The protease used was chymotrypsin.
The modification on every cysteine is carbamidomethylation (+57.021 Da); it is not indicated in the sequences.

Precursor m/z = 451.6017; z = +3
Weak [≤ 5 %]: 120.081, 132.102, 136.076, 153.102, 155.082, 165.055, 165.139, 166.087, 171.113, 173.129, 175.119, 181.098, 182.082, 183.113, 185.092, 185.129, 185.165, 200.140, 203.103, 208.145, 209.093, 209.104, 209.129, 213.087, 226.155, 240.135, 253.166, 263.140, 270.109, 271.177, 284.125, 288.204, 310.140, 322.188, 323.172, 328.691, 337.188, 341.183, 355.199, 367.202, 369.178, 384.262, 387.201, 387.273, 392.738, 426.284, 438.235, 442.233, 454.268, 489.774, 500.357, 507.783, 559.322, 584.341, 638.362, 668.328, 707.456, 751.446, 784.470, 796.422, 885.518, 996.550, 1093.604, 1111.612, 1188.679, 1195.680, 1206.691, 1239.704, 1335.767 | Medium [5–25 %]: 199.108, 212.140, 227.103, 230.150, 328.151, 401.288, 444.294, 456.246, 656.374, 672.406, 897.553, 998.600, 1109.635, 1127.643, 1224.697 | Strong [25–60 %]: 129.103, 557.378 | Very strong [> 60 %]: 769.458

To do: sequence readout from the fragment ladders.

At charge 3+, a precursor m/z of 451.6017 gives a neutral mass of 1351.783 Da.

The y series goes from the C-terminus, and its starting value is water plus a proton (19.018):
y1 132.102: +113.084 = L/I
y2 288.204: +156.102 = R
y3 401.288: +113.084 = L/I
y4 500.357: +99.069 = V
y5 557.378: +57.021 = G
y6 672.406: +115.028 = D
y7 769.458: +97.052 = P
y8 897.553: +128.095 = K
y9 998.600: +101.047 = T
y10 1127.643: +129.043 = E
y11 1224.697: +97.054 = P
Gap from the last y ion to MH+: 128.09 = K

Starting from a proton (1.007), the b series reads from the N-terminus:
b2 226.155: +225.148 = maybe K + P; order not shown
b3 355.199: +129.044 = E
b4 456.246: +101.047 = T
b5 584.341: +128.095 = K
b7 796.422: +212.081 = maybe D + P; order not shown

The peptide matched here is KPETKPDGVIRL; its mass is calculated as 1351.782 Da. Telling L from I takes more than these masses.

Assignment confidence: 0.99
Ion assignments:
y1: 132.102
PD-CO internal: 185.092
PE-CO internal: 199.108
b2-H2O: 208.145
PE-H2O internal: 209.093
b2-NH3: 209.129
TK-H2O internal: 212.140
PD internal: 213.087
b2: 226.155
PE internal: 227.103
TK internal: 230.150
PDG internal: 270.109
y2-NH3: 271.177
y2: 288.204
PET-H2O internal: 310.140
PET internal: 328.151
b3-H2O: 337.188
KPD internal: 341.183
b3: 355.199
PDGV internal: 369.178
y3-NH3: 384.262
y3: 401.288
GVIR internal: 426.284
b4-H2O: 438.235
TKPD internal: 442.233
b4: 456.246
y4: 500.357
y5: 557.378
b5: 584.341
PDGVIR internal: 638.362
PETKPD internal: 668.328
y6: 672.406
y7-H2O: 751.446
y7: 769.458
b7: 796.422
y8: 897.553
y9: 998.600
y10-H2O: 1109.635
y10: 1127.643
y11-H2O: 1206.691
y11: 1224.697